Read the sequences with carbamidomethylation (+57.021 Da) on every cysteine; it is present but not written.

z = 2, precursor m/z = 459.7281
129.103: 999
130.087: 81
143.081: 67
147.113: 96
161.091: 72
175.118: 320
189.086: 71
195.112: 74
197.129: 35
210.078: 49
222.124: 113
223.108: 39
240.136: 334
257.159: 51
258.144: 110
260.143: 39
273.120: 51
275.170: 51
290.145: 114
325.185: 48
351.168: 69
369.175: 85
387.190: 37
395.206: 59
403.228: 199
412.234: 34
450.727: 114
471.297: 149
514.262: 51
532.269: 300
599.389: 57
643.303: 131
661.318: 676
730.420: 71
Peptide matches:
- EKEELDR [0.98]
Error: -4.1 ppm; Intensity explained: 53%; Backbone bonds with an ion: 6 of 6; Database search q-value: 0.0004; Neutral mass: 917.442 Da
Peak assignments: 175.118 -> y(1), 290.145 -> y(2), 403.228 -> y(3), 532.269 -> y(4), 661.318 -> y(5), 395.206 -> y(6)++, 258.144 -> b(2), 387.190 -> b(3), 273.120 -> y(2)-NH3, 514.262 -> y(4)-H2O, 643.303 -> y(5)-H2O, 240.136 -> b(2)-H2O, 369.175 -> b(3)-H2O, 450.727 -> p-H2O++

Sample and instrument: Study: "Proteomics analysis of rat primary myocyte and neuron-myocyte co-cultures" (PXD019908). Source organism: Rattus norvegicus. Cell lysates run briefly into SDS-PAGE, in-gel reduction, alkylation and trypsin digestion; nanoLC on 50 cm C18 column with 2 h gradient, Q Exactive label-free DDA. Recorded for this sample: material: neonatal cardiomyocyte and sympathetic neuron co-culture cells; treatment: co-culture with sympathetic stellate neurons. The proteins had been digested by trypsin. Source instrument: Q Exactive.